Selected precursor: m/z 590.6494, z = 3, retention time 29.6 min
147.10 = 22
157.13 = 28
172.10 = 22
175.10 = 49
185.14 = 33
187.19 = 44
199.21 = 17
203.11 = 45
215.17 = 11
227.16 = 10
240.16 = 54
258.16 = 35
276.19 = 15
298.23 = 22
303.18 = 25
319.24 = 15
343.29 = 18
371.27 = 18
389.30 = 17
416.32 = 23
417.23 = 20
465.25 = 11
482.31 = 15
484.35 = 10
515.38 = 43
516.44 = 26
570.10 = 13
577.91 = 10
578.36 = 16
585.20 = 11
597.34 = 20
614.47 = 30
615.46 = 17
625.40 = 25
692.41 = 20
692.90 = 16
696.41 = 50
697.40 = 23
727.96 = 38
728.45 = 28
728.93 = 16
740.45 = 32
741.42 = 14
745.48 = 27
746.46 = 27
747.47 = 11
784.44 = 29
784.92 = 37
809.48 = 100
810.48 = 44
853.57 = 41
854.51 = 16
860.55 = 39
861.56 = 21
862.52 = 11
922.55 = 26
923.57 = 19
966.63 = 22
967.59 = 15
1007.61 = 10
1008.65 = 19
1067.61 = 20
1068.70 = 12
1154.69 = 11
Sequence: TTLADNSTLIDHVIEK
Confidence in the match: very high
Runners-up: none
Theoretical neutral mass: 1768.9207 Da; Explained intensity: 32%; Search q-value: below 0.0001
Explained peaks:
a2	175.10
b2	203.11
y7	853.57
y13(2+)	727.96
b2-H2O	185.14
y6	740.45
y14(2+)	784.44
y5	625.40
y8	966.63
b3-H2O	298.23
y1	147.10
y9	1067.61
y12(2+)	692.41
y3	389.30
y7 13C	854.51
y8 13C	967.59
y2	276.19
y6 13C	741.42
y9 13C	1068.70
y10	1154.69
y10(2+)	577.91

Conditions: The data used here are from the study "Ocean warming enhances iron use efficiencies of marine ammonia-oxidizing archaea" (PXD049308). Organism: Nitrosopumilus maritimus SCM1. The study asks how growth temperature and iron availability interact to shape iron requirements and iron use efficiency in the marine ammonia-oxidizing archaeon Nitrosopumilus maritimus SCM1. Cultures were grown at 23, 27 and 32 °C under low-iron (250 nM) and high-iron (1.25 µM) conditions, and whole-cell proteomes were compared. Conditions of this sample: strain: SCM1; material: whole cells; medium: trace metal clean medium with 1 mM ammonia. Proteolytic enzyme: trypsin. Spectra from Orbitrap Fusion. Low-resolution MS/MS; allow 0.5 m/z on fragment masses.